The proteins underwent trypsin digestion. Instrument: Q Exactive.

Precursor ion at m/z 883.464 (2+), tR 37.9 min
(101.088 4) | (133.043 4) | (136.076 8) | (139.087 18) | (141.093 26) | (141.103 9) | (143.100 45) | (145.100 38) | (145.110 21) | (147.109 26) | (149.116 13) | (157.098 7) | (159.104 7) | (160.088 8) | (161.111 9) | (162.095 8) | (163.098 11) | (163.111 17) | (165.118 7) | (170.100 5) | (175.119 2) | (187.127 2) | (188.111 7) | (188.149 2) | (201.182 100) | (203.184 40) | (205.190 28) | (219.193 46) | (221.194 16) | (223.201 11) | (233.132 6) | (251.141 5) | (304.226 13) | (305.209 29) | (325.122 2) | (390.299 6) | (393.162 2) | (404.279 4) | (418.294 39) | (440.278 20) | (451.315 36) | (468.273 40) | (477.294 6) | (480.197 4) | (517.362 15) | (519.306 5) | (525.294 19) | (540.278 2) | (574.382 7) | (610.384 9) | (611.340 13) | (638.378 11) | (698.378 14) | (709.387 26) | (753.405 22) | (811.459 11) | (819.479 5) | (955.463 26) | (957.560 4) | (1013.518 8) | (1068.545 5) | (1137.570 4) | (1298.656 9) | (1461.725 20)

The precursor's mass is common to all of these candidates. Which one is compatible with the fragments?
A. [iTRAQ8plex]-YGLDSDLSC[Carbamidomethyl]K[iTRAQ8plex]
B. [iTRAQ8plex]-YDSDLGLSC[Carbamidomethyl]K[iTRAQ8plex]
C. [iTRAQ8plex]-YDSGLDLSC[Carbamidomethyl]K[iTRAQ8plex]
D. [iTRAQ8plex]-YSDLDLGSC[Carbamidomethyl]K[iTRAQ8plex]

Pick A, [iTRAQ8plex]-YGLDSDLSC[Carbamidomethyl]K[iTRAQ8plex].

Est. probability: 99%
Peak assignments: y1 451.315; y2 611.340; y3 698.378; y4 811.459; y6 1013.518; y9 1298.656; b1 468.273; b2 525.294; b3 638.378; b4 753.405; b6 955.463; b7 1068.545; b8-H2O 1137.570; a1 440.278; a3 610.384; imm(C(cam)) 133.043; imm(Y) 136.076; cleaved tag 305.209